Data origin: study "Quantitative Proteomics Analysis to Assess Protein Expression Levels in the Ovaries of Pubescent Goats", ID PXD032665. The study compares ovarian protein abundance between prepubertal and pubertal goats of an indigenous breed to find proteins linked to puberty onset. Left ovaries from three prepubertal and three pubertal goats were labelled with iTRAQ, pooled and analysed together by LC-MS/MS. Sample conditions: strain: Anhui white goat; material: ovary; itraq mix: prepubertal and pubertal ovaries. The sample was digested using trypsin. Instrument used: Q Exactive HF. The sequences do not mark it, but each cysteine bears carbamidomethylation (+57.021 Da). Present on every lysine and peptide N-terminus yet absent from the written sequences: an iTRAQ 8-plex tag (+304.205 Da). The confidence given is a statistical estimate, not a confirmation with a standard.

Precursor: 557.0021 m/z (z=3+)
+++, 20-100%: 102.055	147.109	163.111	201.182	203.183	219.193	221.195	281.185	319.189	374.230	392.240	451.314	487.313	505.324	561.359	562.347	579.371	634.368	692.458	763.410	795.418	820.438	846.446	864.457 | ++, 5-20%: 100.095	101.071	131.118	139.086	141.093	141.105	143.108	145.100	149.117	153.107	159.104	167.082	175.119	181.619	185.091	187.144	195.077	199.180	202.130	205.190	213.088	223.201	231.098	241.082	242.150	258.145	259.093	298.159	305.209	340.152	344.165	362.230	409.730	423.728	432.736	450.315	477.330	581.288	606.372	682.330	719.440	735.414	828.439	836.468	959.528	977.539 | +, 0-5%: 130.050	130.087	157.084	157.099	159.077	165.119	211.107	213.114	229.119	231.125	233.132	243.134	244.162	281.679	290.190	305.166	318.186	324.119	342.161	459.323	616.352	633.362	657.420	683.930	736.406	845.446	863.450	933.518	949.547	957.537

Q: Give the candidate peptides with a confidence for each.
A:
* SLEETIIQK, 99%

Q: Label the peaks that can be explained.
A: 101.071 is imm. Q, 102.055 is imm. E, 213.088 is ET-H2O internal, 231.098 is ET internal, 242.150 is IQ internal, 243.134 is LE internal, 281.679 is y2-NH3++, 290.190 is y2++, 305.209 is whole tag, 392.240 is b1, 451.314 is y1, 477.330 is a2, 487.313 is b2-H2O, 505.324 is b2, 561.359 is y2-H2O, 562.347 is y2-NH3, 579.371 is y2, 606.372 is a3, 616.352 is b3-H2O, 634.368 is b3, 692.458 is y3, 735.414 is a4, 763.410 is b4, 846.446 is b5-H2O, 864.457 is b5, 949.547 is a6, 959.528 is b6-H2O, 977.539 is b6

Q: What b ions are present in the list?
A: b1, b2, b3, b4, b5 and b6.

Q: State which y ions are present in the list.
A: y1, y2 and y3.

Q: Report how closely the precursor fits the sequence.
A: Theory gives m/z 557.0046; the error is then -4.5 ppm.

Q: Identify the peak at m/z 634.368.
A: m/z 634.368 is due to b3, that is, the first 3 residues (SLE), charge 1+.